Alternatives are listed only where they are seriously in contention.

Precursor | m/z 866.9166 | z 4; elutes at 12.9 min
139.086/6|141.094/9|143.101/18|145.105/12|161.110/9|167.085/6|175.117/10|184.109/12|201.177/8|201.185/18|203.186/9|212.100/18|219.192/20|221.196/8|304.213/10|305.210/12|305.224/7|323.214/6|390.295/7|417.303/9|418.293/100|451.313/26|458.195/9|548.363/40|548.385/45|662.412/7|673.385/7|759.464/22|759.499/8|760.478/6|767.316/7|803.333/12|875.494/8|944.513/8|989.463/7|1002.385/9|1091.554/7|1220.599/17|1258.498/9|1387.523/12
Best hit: [iTRAQ8plex]-LPGSSESEEVGNVDNREEGDDGEPNPK[iTRAQ8plex]
Match confidence: 90%
Modified residues: an iTRAQ 8-plex tag on the N-terminus and an iTRAQ 8-plex tag on K27; Formula: C128[13C]14H226N40[15N]2O58; Precursor error: -1.8 ppm; Share of listed intensity explained: 49%; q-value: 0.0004; Neutral mass: 3463.637 Da
Interpreted peaks: 418.293 -> b1; 548.363 -> y2; 451.313 -> y1; 759.464 -> y4; 212.100 -> int. PN; 1220.599 -> b9; 305.210 -> cleaved tag; 184.109 -> int. PN-CO; 875.494 -> b6; 944.513 -> b7-H2O; 1091.554 -> b8; 390.295 -> a1; 662.412 -> y3

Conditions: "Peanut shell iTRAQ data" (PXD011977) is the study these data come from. Sample source (organism): Arachis hypogaea. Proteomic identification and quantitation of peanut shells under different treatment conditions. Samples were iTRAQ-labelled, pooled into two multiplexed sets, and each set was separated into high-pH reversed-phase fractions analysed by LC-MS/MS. Recorded for this sample: run type: fraction series; material: shell; extract: high-pH reversed-phase peptide fraction; itraq channels: mixed treatment conditions. Proteins were proteolysed with trypsin. Data acquired on TripleTOF 5600.